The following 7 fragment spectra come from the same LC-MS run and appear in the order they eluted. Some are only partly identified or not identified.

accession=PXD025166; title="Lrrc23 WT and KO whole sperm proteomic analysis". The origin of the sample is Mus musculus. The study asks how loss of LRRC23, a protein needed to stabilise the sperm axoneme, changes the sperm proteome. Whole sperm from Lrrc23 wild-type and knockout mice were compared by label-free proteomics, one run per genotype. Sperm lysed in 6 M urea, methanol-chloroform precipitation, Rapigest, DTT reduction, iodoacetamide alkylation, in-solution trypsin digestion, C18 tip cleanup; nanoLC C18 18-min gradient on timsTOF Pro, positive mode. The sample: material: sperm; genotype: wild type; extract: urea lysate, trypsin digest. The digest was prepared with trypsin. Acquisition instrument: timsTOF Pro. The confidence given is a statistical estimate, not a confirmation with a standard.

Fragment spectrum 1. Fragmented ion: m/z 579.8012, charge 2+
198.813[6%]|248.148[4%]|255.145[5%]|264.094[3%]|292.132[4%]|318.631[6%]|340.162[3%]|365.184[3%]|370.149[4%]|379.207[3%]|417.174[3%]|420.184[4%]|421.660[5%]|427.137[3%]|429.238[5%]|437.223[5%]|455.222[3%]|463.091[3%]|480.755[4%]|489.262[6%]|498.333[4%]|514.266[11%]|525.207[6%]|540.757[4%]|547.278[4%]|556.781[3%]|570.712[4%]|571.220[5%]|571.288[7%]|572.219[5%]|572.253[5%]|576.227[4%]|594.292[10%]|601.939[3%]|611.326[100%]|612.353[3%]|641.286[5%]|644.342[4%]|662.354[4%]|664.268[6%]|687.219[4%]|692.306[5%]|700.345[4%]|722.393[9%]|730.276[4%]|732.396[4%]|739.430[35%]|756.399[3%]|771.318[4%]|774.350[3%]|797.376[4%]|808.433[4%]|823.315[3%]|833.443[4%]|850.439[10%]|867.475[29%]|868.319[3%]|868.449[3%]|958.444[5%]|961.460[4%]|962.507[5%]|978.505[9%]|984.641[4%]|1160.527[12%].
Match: YQQKPGNAPR [leaning]
Interpreted peaks: 611.33 -> y6, 739.43 -> y7, 867.48 -> y8, 514.27 -> y5, 594.29 -> y6-NH3, 850.44 -> y8-NH3, 722.39 -> y7-NH3, 978.51 -> y9-NH3, 571.29 -> parent-NH3++, 255.15 -> y2-NH3, 420.18 -> b3, 292.13 -> b2, 340.16 -> int(PGNA)

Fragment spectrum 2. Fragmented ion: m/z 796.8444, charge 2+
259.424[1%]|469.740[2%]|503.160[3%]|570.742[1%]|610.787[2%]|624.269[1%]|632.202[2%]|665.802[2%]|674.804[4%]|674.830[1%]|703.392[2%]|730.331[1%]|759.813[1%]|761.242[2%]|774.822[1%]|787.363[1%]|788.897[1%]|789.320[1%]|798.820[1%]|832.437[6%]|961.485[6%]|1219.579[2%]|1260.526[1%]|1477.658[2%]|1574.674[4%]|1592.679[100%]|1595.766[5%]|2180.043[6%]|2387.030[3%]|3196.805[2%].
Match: DEEEEEEKLEE(cam)K [tentative]; alternatively DEEEEEEKLE(cam)EK [doubtful]; alternatively DEEEEEEK(cam)LEEK [doubtful]
Positional isomers that this scan does not fully resolve.
Interpreted peaks (top candidate): 1592.68 -> parent, 961.49 -> y7, 832.44 -> y6, 674.80 -> y10++, 503.16 -> b4, 1477.66 -> y11, 703.39 -> y5, 665.80 -> y10-H2O++, 1219.58 -> y9, 632.20 -> b5, 761.24 -> b6, 730.33 -> y11-H2O++, 1260.53 -> b10

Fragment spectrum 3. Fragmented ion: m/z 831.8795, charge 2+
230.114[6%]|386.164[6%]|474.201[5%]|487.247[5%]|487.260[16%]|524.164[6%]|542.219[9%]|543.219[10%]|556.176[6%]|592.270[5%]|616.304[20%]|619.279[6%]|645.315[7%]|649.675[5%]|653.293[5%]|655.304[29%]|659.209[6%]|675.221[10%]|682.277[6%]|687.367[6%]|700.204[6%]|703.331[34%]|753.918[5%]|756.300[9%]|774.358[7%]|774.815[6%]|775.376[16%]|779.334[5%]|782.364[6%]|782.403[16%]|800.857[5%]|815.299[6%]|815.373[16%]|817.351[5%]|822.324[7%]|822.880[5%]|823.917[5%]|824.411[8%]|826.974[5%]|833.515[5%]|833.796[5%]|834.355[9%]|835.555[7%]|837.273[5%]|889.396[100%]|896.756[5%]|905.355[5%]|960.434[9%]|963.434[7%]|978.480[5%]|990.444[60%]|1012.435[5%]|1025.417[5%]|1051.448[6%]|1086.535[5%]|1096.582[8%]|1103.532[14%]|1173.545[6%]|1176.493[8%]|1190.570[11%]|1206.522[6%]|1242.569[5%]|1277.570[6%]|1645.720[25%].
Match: (cam)-VDNSSLTGESEPQSR [tentative]; alternatively VD(cam)NSSLTGESEPQSR [doubtful]
Positional isomers that this scan does not fully resolve.
Interpreted peaks (top candidate): 889.40 -> y8, 990.44 -> y9, 703.33 -> y6, 655.30 -> b6-H2O, 616.30 -> y5, 487.26 -> y4, 1103.53 -> y10, 1190.57 -> y11, 960.43 -> b9, 542.22 -> b5-H2O, 1176.49 -> b11, 774.36 -> b7, 1173.55 -> y11-NH3, 386.16 -> b3, 822.88 -> parent-H2O++

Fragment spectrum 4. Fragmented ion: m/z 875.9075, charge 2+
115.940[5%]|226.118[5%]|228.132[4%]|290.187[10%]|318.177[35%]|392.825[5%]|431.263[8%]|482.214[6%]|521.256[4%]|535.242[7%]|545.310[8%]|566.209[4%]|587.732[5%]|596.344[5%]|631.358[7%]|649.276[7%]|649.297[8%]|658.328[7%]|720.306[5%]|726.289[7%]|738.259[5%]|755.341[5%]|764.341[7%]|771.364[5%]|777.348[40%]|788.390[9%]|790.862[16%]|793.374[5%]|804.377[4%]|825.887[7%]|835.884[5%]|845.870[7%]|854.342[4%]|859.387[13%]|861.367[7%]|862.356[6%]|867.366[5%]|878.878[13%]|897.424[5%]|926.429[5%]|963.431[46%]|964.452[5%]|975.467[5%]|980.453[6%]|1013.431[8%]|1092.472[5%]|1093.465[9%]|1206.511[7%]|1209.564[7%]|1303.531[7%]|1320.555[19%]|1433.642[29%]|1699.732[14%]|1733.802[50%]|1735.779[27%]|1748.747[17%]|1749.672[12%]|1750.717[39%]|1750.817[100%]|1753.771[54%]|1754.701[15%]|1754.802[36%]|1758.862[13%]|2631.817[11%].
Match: (cam)-IFINNEWQNSESGR [leaning]
Interpreted peaks: 1750.82 -> parent, 963.43 -> y8, 777.35 -> y7, 318.18 -> b2, 1433.64 -> y12, 1320.56 -> y11, 790.86 -> y13++, 290.19 -> a2, 788.39 -> b6, 545.31 -> b4, 431.26 -> b3, 649.30 -> y6, 535.24 -> y5, 1303.53 -> y11-NH3, 1206.51 -> y10, 482.21 -> y8++, 771.36 -> b6-NH3, 1092.47 -> y9

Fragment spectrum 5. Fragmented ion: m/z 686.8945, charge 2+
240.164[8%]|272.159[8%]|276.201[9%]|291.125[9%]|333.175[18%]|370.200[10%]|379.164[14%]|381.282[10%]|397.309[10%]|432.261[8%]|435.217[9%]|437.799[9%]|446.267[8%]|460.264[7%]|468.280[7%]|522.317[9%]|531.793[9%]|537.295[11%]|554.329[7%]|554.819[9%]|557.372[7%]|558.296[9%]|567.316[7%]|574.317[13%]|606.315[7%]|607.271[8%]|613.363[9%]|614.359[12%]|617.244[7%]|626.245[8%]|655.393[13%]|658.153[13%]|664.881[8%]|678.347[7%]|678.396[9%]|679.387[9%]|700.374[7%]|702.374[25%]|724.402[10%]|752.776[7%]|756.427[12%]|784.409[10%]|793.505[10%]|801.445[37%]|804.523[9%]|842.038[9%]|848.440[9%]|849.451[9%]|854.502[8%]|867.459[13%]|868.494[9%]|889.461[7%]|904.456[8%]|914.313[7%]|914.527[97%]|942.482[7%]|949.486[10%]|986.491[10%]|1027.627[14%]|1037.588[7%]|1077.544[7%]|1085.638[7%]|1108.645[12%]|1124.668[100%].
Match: FTPILVQQLE(cam)K [leaning]
Interpreted peaks: 1124.67 -> y9, 914.53 -> y7, 801.45 -> y6, 702.37 -> y5, 333.18 -> y2, 1027.63 -> y8, 574.32 -> y4, 784.41 -> y6-NH3, 613.36 -> y10++, 446.27 -> y3, 554.33 -> b5-H2O

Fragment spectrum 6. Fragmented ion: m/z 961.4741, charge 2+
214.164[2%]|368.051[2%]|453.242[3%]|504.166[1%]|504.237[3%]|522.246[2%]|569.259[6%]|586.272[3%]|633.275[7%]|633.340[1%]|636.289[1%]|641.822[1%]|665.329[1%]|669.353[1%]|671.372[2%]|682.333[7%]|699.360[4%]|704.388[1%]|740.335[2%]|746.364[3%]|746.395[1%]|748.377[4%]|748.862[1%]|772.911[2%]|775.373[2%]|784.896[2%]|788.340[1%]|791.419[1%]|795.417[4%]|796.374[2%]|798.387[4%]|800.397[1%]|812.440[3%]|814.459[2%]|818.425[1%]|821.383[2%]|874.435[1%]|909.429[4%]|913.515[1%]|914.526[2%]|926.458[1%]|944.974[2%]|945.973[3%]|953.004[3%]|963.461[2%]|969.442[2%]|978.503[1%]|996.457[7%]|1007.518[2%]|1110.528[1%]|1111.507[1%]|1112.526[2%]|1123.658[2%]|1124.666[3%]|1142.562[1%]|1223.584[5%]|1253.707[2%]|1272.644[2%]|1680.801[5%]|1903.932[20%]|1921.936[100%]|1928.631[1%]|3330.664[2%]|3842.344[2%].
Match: QLTQDLLNSYIENE(cam)GK [leaning]
Interpreted peaks: 1921.94 -> parent, 682.33 -> b6-NH3, 996.46 -> y8, 633.28 -> y5, 569.26 -> b5-NH3, 1223.58 -> y10, 1680.80 -> y14, 909.43 -> y7, 699.36 -> b6, 795.42 -> b7-NH3, 746.36 -> y6, 586.27 -> b5, 453.24 -> b4-H2O, 504.24 -> y4, 812.44 -> b7, 1272.64 -> b11-NH3, 671.37 -> a6

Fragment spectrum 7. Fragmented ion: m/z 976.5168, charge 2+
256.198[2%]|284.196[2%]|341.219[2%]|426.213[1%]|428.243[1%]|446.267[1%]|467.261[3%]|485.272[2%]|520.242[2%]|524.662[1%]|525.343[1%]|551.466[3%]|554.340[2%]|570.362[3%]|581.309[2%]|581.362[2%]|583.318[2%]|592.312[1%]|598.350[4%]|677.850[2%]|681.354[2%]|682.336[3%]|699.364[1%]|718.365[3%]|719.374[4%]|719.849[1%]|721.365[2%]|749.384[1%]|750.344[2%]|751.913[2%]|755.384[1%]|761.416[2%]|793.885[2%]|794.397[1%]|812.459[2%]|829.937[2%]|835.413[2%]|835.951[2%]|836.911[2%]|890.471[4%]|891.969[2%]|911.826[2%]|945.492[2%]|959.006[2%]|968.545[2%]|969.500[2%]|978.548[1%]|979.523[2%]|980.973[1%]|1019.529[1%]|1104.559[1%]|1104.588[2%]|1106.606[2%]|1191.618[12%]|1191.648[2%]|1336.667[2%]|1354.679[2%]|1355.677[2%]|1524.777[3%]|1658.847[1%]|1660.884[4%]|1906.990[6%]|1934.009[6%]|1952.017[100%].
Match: (cam)-ILGSGIYSSSVLHGMVFK [leaning]
Interpreted peaks: 1952.02 -> parent, 1191.62 -> y11, 598.35 -> b6, 467.26 -> b5-H2O, 570.36 -> a6, 718.37 -> y6, 1524.78 -> y14, 284.20 -> b2, 581.31 -> y5, 256.20 -> a2, 677.85 -> y12++, 1355.68 -> y12 isotope, 1354.68 -> y12, 485.27 -> b5, 341.22 -> b3, 761.42 -> b7, 1104.59 -> y10, 1336.67 -> y12-H2O, 829.94 -> b16++, 1658.85 -> b16, 428.24 -> b4